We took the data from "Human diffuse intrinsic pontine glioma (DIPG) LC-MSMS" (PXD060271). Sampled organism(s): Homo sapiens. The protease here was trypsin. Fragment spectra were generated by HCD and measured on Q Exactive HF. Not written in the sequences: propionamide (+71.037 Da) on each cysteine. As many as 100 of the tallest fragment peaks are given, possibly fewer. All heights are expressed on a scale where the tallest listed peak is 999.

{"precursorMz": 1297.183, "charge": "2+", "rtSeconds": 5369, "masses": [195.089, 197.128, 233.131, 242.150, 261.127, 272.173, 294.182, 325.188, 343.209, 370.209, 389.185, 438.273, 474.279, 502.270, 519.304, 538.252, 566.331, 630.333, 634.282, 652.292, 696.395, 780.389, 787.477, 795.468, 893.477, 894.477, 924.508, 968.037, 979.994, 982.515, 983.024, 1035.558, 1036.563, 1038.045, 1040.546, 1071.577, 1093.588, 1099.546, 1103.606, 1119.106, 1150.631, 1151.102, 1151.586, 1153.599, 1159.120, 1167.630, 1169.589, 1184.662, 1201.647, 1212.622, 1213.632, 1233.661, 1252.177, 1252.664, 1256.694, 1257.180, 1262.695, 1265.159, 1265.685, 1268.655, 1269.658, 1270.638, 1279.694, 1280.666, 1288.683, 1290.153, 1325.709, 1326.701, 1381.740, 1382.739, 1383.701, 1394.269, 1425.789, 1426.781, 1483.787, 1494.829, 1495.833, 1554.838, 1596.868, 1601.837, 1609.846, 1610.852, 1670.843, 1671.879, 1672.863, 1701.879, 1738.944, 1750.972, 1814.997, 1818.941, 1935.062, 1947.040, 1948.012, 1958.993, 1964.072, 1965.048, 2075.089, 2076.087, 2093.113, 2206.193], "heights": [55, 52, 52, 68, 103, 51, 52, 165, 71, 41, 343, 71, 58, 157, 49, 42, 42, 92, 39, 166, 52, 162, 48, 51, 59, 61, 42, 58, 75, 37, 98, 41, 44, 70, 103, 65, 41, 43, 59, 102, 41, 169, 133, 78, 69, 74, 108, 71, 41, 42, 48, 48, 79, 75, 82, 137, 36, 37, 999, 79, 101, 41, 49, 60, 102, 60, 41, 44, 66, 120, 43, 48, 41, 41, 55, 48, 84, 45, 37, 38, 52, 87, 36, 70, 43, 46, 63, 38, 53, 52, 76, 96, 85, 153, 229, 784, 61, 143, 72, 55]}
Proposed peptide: M[+15.9949]LQIQPEKDIIVEFIKNEDFK
How sure: almost certain, 99%
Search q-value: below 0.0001
Protein: Pre-mRNA-splicing factor 38A (PRPF38A, Q8NAV1)
Observed mass: 2592.351 Da
Order not fixed by the main ion series: M1-L2, P6-K8, E18-D19, F20-K21
Identified fragments: {"294.182": "y(2)", "538.252": "y(4)", "652.292": "y(5)", "780.389": "y(6)", "893.477": "y(7)", "1040.546": "y(8)", "1169.589": "y(9)", "1268.655": "y(10)", "1381.740": "y(11)", "1494.829": "y(12)", "1609.846": "y(13)", "982.515": "y(16)++", "261.127": "b(2)", "389.185": "b(3)", "502.270": "b(4)", "630.333": "b(5)", "1099.546": "b(9)", "1212.622": "b(10)", "1325.709": "b(11)", "634.282": "y(5)-H2O", "1151.586": "y(9)-H2O", "1947.040": "y(16)-NH3", "2075.089": "y(17)-NH3", "1038.045": "y(17)-NH3++", "197.128": "b(2)-CH4SO", "325.188": "b(3)-CH4SO", "438.273": "b(4)-CH4SO", "566.331": "b(5)-CH4SO", "233.131": "a(2)", "474.279": "a(4)", "1288.683": "precursor-NH3++", "370.209": "int. QIQ", "696.395": "int. PEKDII", "894.477": "y(7) 13C", "1213.632": "b(10) 13C", "1269.658": "y(10) 13C", "1495.833": "y(12) 13C", "1610.852": "y(13) 13C", "2076.087": "y(17)-NH3 13C"}